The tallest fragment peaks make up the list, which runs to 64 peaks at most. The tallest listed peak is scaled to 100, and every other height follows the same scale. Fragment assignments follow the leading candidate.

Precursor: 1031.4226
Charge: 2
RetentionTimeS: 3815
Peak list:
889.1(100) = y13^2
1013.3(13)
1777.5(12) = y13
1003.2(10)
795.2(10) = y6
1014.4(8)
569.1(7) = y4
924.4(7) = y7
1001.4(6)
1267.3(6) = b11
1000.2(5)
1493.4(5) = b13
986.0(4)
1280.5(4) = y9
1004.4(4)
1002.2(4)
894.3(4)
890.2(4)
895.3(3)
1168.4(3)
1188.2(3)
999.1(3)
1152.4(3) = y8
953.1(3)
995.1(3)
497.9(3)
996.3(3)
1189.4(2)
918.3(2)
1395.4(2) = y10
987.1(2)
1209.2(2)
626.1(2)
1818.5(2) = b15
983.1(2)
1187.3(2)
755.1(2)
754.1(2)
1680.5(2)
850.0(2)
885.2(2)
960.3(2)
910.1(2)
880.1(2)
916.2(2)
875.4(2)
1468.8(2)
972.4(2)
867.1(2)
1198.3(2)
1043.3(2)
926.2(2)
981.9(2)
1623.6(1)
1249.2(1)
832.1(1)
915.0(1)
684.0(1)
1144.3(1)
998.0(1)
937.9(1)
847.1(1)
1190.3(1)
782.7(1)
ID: VGGAPGC[Nethylmaleimide]DQC[Nethylmaleimide]EPEPC[Nethylmaleimide]PK, probability 0.99
Modified residues: N-ethylmaleimide on C7, N-ethylmaleimide on C10 and N-ethylmaleimide on C15; Chemical formula: C86H128N22O31S3; Precursor mass error: +1.4 ppm; Explained intensity: 52%; From protein: Mucin-2 (Fcgbp, E9Q9C6)

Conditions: The digestion used trypsin. The instrument was Orbitrap Fusion Lumos, and the fragmentation method was CID. The fragment scans are low resolution (about ±0.5 m/z).